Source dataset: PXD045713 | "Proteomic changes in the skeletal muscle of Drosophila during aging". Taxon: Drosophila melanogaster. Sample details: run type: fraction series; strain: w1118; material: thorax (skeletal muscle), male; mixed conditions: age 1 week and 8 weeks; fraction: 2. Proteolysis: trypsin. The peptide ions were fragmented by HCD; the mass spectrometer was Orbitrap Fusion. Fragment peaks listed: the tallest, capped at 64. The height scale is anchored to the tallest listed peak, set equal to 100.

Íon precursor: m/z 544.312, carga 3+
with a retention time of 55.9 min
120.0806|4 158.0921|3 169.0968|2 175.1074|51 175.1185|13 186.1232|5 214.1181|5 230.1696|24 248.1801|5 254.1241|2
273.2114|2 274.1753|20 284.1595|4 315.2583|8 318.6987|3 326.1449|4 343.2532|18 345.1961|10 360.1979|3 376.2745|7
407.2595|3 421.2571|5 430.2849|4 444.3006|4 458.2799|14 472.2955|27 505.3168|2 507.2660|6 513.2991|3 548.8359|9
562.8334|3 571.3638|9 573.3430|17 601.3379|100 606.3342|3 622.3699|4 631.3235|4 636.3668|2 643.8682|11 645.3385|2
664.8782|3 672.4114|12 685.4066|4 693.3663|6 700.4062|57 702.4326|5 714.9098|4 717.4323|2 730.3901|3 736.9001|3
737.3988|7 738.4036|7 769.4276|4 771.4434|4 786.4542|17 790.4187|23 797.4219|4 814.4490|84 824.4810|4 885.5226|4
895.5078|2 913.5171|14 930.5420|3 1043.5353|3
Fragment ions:
tag ion	230.1696
y7	790.4187
b2	458.2799
y1	175.1185
y11++	643.8682
b1	345.1961
b3	571.3638
y6	693.3663
y4	507.2660
b5++	421.2571
b4	685.4066
Imm-F	120.0806
b5-NH3	824.4810
a2	430.2849
b10++	664.8782
y5	606.3342
b7++	513.2991
y9-NH3	1043.5353
b8++	562.8334
y1-NH3	158.0921
y3	360.1979
b9++	636.3668
Sequences that fit: {"[TMT6plex]-DILNRPSVFGQR": 0.99}
Calculated monoisotopic mass: 1629.9154 Da; Share of listed intensity explained: 23%; Cleavages seen: 11 of 11; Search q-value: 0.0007; Observed mass: 1629.914 Da